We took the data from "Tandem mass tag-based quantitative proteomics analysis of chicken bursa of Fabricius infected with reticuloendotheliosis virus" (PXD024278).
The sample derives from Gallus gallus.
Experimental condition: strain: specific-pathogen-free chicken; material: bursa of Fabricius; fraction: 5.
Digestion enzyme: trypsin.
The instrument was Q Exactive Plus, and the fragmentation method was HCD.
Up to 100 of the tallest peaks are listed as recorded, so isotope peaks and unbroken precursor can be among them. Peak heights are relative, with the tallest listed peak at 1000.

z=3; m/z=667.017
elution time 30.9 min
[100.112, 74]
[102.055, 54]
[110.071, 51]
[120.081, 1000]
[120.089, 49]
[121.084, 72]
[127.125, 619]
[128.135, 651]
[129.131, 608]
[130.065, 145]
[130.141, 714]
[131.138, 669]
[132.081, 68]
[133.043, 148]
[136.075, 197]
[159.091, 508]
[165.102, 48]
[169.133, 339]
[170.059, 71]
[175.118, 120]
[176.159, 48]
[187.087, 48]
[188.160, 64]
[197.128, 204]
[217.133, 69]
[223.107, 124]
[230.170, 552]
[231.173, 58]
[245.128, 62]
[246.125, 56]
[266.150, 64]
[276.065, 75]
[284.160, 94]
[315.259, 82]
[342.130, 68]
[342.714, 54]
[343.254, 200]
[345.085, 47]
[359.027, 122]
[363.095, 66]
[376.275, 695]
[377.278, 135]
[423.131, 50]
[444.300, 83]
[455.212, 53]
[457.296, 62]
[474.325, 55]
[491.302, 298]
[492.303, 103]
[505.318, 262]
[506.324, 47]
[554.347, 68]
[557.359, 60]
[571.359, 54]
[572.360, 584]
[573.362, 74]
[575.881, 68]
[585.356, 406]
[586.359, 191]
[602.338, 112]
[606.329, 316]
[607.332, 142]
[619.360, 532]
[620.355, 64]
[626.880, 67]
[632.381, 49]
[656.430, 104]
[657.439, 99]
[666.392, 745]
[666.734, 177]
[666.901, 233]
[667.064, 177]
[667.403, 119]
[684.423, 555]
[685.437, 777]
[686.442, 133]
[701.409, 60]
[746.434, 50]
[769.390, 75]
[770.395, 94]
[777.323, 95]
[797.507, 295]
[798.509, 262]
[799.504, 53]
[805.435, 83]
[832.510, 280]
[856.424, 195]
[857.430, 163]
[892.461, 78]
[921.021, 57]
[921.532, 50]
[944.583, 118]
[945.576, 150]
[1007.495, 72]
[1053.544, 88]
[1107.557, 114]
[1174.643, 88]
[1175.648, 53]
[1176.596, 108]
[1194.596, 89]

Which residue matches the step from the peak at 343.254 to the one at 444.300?
Difference 101.046, in line with threonine (T) (residue mass 101.048).

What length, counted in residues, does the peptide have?
Number of residues: 12.

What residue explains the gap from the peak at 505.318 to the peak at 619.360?
The gap amounts to 114.042; the matching residue is asparagine (N) at residue mass 114.043.

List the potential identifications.
1. (+229.16)-LTQIFC(+57.02)DSWNEK(+229.16), probability 0.99

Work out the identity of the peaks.
120.081 immonium F; 685.437 b4; 130.141 reporter ion; 376.275 y1; 131.138 reporter ion; 128.135 reporter ion; 127.125 reporter ion; 129.131 reporter ion; 572.360 b3; 230.170 intact tag; 619.360 y3; 159.091 immonium W; 832.510 b5; 505.318 y2; 343.254 b1; 133.043 immonium C(cam); 377.278 y1 13C; 686.442 b4 13C; 1107.557 b7; 602.338 y3-NH3; 1176.596 b8-H2O; 1194.596 b8; 805.435 y4; 444.300 b2; 315.259 a1; 892.461 y5; 276.065 internal C(+57.02)D; 573.362 b3 13C; 121.084 immonium F 13C; 1007.495 y6; 554.347 b3-H2O; 363.095 internal C(+57.02)DS; 231.173 intact tag 13C; 102.055 immonium E; 423.131 internal FC(+57.02)D; 345.085 internal C(+57.02)DS-H2O; 506.324 y2 13C

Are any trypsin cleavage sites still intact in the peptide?
None.

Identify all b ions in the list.
b1, b2, b3, b4, b5, b7 and b8.